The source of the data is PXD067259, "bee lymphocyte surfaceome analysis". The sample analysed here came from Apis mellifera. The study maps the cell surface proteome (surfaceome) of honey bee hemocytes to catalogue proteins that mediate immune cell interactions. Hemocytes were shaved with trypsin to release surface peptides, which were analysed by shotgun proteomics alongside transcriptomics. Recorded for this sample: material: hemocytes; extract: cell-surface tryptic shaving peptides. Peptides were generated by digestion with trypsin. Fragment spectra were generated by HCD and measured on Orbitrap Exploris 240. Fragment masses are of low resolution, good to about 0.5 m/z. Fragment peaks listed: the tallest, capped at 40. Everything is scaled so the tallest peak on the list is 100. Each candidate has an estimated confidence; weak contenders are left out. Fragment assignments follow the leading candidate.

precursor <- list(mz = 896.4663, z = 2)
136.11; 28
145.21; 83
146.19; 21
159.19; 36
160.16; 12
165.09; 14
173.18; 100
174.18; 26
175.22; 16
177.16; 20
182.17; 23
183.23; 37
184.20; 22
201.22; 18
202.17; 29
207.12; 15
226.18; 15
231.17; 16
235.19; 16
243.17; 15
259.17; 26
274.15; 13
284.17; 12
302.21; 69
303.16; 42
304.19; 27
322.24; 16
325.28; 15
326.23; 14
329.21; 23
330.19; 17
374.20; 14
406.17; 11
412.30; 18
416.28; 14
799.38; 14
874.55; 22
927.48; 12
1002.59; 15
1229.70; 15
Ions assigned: y1 +R = 175.22, y3 +LQ = 416.28, y7 = 874.55, y8 +Q = 1002.59, y10 +NL = 1229.70, b2 +SF = 235.19, b3 +S = 322.24, a2 = 207.12
ID: SFSLQNLQSEEILQR (99%)
Elemental formula: C77H126N22O27
Precursor error: +1.0 ppm
Share of listed intensity explained: 13%
Backbone bonds with an ion: 7 of 14
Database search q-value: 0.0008
Source protein: NADH dehydrogenase [ubiquinone] 1 alpha subcomplex subunit 2 (727049, A0A7M7H075)
Neutral mass: 1790.918 Da